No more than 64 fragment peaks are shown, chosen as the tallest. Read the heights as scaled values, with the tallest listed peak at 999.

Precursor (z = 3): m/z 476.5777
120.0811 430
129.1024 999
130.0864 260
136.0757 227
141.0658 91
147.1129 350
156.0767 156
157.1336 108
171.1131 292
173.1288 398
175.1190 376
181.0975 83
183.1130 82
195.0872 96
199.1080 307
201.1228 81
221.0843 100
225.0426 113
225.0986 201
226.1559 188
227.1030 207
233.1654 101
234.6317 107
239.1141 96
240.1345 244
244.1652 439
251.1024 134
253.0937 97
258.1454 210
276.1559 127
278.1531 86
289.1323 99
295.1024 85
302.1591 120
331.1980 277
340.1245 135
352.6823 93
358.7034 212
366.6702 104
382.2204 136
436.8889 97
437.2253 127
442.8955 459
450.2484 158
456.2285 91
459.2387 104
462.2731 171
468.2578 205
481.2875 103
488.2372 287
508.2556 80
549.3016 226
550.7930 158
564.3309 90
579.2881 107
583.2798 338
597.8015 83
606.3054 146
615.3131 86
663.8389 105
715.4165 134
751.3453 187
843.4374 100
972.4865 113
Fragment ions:
147.1129: y1
244.1652: y2
331.1980: y3
468.2578: y4
234.6317: y4^2
583.2798: y5
843.4374: y7
972.4865: y8
550.7930: y9^2
615.3131: y10^2
663.8389: y11^2
442.8955: y11^3
199.1080: b2
129.1024: y1-18
130.0864: y1-17
226.1559: y2-18
450.2484: y4-18
606.3054: y10-18^2
181.0975: b2-18
171.1131: a2
340.1245: DHS internal
120.0811: imm F
Possible sequences: {"TPEKEFIDHSPK": "99%"}
Calculated monoisotopic mass: 1426.7092 Da
Mass error: +1.4 ppm
Intensity explained: 49%
Cleavages seen: 10 of 11
Taxon: Mus musculus
Neutral mass: 1426.711 Da
Termini: one end was not made by the enzyme
Order not fixed by the main ion series: F6-I7

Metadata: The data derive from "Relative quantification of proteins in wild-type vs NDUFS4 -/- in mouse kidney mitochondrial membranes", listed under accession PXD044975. The biological material was derived from Mus musculus. Recorded for this sample: material: kidney mitochondrial membranes; genotype: wild type; health: healthy; time: age 4-5 weeks. Cleavage enzyme: trypsin. MS instrument: Q Exactive HF | fragmentation: HCD.